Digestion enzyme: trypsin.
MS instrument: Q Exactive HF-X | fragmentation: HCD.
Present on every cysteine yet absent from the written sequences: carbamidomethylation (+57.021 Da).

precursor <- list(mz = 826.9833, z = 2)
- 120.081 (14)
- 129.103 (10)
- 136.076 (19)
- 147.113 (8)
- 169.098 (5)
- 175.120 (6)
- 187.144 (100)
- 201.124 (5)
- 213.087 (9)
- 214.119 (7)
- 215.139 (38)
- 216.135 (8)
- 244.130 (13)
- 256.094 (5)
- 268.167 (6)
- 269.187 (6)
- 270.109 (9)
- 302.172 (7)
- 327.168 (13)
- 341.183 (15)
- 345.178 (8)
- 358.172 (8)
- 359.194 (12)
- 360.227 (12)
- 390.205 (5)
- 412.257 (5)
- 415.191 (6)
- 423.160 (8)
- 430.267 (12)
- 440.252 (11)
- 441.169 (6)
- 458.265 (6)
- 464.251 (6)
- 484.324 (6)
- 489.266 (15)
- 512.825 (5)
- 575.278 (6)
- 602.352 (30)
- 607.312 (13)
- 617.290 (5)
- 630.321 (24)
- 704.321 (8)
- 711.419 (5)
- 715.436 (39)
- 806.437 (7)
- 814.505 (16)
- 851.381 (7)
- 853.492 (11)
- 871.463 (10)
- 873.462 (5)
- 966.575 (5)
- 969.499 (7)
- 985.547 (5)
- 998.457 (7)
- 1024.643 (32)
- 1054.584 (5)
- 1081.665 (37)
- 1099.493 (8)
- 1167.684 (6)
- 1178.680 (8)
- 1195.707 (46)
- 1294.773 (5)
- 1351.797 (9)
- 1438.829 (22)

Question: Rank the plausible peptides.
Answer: {"TISGVNGPLVILENVK": "near certain"}

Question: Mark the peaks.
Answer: 147.11 y1; 360.23 y3; 489.27 y4; 602.35 y5; 715.44 y6; 814.51 y7; 1024.64 y9; 512.83 y9(2+); 1081.67 y10; 1195.71 y11; 1294.77 y12; 1351.80 y13; 1438.83 y14; 215.14 b2; 302.17 b3; 359.19 b4; 458.27 b5; 129.10 y1-H2O; 1178.68 y11-NH3; 341.18 b4-H2O; 440.25 b5-H2O; 187.14 a2; 430.27 a5; 201.12 IS internal; 214.12 VN internal; 244.13 SGV internal; 268.17 GPL internal; 358.17 SGVN internal

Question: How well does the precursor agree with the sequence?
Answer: The computed m/z is 826.9827; the error is therefore +0.7 ppm.

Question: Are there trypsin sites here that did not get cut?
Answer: Zero missed sites.